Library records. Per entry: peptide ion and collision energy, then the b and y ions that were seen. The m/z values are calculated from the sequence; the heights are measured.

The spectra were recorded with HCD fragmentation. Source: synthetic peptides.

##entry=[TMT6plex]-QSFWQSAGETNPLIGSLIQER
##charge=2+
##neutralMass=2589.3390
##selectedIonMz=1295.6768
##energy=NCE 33
|m/z (Th)|height|annotation|
|:-:|:-:|:-:|
|175.1190|490|y1|
|304.1616|130|y2|
|358.2288|749|b1|
|432.2201|300|y3|
|445.2608|519|b2|
|545.3042|180|y4|
|563.3350|30|y10(2+)|
|592.3292|739|b3|
|658.3882|130|y5|
|745.4203|140|y6|
|778.4086|539|b4|
|802.4418|999|y7|
|906.4671|619|b5|
|915.5258|250|y8|
|993.4991|310|b6|
|1028.6099|40|y9|
|1064.5363|250|b7|
|1121.5577|100|b8|
|1125.6626|529|y10|
|1239.7056|140|y11|
|1250.6003|210|b9|
|1340.7533|180|y12|
|1351.6479|100|b10|
|1465.6909|230|b11|
|1469.7958|40|y13|
|1526.8173|170|y14|
|1597.8544|100|y15|
|1675.8278|50|b13|
|1684.8865|140|y16|
|1788.9119|60|b14|
|1812.9451|50|y17|
|1999.0243|20|y18|

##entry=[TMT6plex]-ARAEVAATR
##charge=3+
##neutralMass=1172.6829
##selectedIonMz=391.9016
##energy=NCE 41
|m/z (Th)|height|annotation|
|:-:|:-:|:-:|
|175.1190|999|y1|
|229.1579|350|b2(2+)|
|264.6764|40|b3(2+)|
|276.1666|150|y2|
|301.2073|230|b1|
|329.1977|899|b4(2+)|
|347.2037|340|y3|
|378.7319|300|b5(2+)|
|414.2505|460|b6(2+)|
|418.2408|879|y4|
|449.7690|100|b7(2+)|
|517.3093|350|y5|
|646.3519|160|y6|
|657.3881|110|b4|
|717.3890|260|y7|
|756.4565|90|b5|
|827.4937|90|b6|
|898.5308|20|b7|

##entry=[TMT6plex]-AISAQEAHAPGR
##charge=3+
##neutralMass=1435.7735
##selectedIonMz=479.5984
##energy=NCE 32
|m/z (Th)|height|annotation|
|:-:|:-:|:-:|
|175.1190|140|y1|
|232.1404|20|y2|
|269.1483|569|y5(2+)|
|301.2073|80|b1|
|304.6668|270|y6(2+)|
|329.1932|769|y3|
|369.1881|60|y7(2+)|
|400.2303|999|y4|
|414.2914|190|b2|
|433.2174|30|y8(2+)|
|468.7359|20|y9(2+)|
|501.3234|390|b3|
|512.2520|40|y10(2+)|
|519.2825|280|b8(2+)|
|537.2892|839|y5|
|554.8011|130|b9(2+)|
|568.7940|30|y11(2+)|
|572.3605|609|b4|
|608.3263|390|y6|
|631.8382|20|b11(2+)|
|700.4191|490|b5|
|737.3689|280|y7|
|829.4617|450|b6|
|865.4275|50|y8|
|900.4988|549|b7|
|936.4646|30|y9|
|1023.4966|30|y10|

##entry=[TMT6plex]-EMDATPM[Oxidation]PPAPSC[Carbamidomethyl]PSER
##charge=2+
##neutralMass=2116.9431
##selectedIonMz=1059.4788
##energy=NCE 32
|m/z (Th)|height|annotation|
|:-:|:-:|:-:|
|175.1190|290|y1|
|304.1616|30|y2|
|359.2128|470|b1|
|391.1936|10|y3|
|488.2463|290|y4|
|490.2533|130|b2|
|500.7295|10|y9(2+)|
|549.2559|160|y10(2+)|
|605.2802|879|b3|
|648.2770|90|y5|
|676.3173|380|b4|
|735.3090|40|y6|
|777.3651|519|b5|
|832.3618|450|y7|
|874.4178|50|b6|
|903.3989|90|y8|
|1000.4517|250|y9|
|1021.4532|150|b7|
|1097.5044|999|y10|
|1286.5958|20|b10|
|1341.5925|70|y12|
|1383.6486|10|b11|
|1513.6774|20|y14|